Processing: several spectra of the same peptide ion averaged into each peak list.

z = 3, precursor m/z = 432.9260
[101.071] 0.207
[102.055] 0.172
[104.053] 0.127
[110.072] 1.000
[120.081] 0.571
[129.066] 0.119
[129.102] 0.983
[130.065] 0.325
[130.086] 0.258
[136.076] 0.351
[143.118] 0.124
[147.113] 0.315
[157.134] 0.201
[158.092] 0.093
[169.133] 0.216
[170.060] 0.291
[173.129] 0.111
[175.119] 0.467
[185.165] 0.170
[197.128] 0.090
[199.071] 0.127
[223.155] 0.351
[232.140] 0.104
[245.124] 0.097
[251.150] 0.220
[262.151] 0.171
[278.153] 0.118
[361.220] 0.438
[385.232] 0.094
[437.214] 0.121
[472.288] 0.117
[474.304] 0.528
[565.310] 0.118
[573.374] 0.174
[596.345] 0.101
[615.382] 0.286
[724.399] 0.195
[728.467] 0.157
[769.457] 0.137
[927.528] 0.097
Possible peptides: {"AGIKPEQVLVSR": "very high"}
Modified residues: none; Formula: C57H101N17O17; Theoretical neutral mass: 1295.7561 Da; Share of listed intensity explained: 29%; Cleavages seen: 8 of 11
Fragment annotation: 101.071 = a2 | 102.055 = E immonium | 129.066 = b2 | 158.092 = y1-NH3 | 175.119 = y1 | 245.124 = y2-NH3 | 262.151 = y2 | 361.220 = y3 | 474.304 = y4 | 573.374 = y5 | 596.345 = b6 | 724.399 = b7 | 927.528 = y8

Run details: The sample originates from Escherichia coli. Fragmentation technique: HCD.